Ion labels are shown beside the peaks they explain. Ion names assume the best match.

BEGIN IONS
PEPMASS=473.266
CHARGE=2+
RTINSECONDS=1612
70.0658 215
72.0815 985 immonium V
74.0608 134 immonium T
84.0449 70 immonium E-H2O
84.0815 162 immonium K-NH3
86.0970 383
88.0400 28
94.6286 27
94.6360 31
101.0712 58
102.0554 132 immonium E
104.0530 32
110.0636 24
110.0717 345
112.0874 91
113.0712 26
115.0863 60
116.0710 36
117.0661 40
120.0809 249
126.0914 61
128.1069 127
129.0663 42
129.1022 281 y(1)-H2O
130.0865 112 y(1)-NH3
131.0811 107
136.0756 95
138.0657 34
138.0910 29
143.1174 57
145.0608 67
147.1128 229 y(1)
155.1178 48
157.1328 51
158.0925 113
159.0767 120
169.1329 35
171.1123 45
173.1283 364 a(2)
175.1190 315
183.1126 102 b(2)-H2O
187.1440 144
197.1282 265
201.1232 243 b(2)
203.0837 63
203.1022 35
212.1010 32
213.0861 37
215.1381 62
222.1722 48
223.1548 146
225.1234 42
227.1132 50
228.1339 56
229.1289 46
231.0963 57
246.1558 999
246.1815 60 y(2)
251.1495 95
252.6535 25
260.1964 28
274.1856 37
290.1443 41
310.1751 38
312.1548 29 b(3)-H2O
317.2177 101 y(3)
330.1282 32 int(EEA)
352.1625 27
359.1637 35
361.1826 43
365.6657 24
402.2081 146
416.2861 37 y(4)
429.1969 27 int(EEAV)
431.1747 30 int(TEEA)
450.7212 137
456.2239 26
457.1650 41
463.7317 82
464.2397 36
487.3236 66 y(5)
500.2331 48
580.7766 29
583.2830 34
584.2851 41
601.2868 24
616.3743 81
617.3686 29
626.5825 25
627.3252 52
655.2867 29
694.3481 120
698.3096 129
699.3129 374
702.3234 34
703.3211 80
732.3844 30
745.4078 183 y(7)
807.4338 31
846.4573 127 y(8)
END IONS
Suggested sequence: VTEEAVAVK (confidence 99%)
Mods: none | Formula: C41H72N10O15 | Matched intensity: 33% | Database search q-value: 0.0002 | Protein match: Serine/threonine-protein kinase Chk1 (CHEK1, O14757) | Taxon: Homo sapiens | Observed mass: 944.517 Da | Stretches of unproven order: none

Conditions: Taxonomy: Homo sapiens. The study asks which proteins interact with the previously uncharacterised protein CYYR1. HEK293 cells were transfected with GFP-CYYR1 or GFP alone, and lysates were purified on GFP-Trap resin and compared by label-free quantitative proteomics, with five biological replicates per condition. Sample conditions: strain: HEK293; material: cell lysate; extract: GFP-Trap affinity pull-down. Enzyme used for proteolysis: trypsin. MS2 spectra: HCD, acquired on Q Exactive HF-X.